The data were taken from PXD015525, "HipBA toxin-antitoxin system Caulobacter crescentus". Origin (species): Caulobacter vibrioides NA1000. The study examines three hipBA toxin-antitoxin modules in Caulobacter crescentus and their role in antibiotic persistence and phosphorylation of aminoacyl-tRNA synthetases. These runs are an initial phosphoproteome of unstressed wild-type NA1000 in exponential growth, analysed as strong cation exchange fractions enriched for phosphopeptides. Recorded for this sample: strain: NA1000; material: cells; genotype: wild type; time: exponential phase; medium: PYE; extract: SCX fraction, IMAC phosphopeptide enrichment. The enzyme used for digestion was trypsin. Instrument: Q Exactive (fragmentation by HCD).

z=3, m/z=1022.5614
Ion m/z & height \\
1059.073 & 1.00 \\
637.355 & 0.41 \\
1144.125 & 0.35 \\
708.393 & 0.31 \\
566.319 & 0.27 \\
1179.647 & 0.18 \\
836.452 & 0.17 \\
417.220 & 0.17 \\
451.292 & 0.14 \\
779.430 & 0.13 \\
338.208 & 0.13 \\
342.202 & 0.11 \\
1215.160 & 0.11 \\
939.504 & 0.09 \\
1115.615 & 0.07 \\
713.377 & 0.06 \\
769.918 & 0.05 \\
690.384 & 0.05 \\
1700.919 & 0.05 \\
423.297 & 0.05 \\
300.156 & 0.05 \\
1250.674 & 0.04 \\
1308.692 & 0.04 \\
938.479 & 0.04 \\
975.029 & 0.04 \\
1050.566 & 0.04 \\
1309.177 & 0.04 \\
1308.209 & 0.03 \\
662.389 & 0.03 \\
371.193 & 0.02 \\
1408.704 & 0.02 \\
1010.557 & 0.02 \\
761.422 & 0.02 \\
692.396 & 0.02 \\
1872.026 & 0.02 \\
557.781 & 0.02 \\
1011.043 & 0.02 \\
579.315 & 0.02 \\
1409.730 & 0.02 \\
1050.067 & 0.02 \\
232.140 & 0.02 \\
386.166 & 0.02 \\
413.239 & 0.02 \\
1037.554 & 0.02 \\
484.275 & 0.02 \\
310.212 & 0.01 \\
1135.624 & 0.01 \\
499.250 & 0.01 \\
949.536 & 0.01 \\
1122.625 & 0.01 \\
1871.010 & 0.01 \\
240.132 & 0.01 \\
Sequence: (pyro)-QILLDAAAGLPAAPLEIPLTPSREIDANGR
Estimated confidence: secure
Mods: cyclisation to pyroglutamate on the N-terminus
Precursor mass error: +2.2 ppm
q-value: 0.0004
Organism: Caulobacter vibrioides
Order not fixed by the main ion series: Q1-L3, P11-A12, P14-E16, P18-T20, P21-D26, A27-N28, G29-R30
What each peak is:
- y(2), 232.140
- internal PAA, 240.132
- internal LDA, 300.156
- a(3), 310.212
- b(3), 338.208
- internal LLD, 342.202
- internal LDAA, 371.193
- internal LLDA, 413.239
- y(4), 417.220
- a(4), 423.297
- b(4), 451.292
- y(10)^2, 557.781
- b(5), 566.319
- internal PAAPLE, 579.315
- b(6), 637.355
- b(7)-H2O, 690.384
- b(7), 708.393
- y(13)^2, 713.377
- b(8)-H2O, 761.422
- y(14)^2, 769.918
- b(8), 779.430
- b(9), 836.452
- y(17)^2, 939.504
- b(10), 949.536
- y(18)^2, 975.029
- y(20)-H2O^2, 1050.067
- y(20)-NH3^2, 1050.566
- y(20)^2, 1059.073
- y(21)^2, 1115.615
- y(22)^2, 1144.125
- y(23)^2, 1179.647
- y(24)^2, 1215.160
- y(25)^2, 1250.674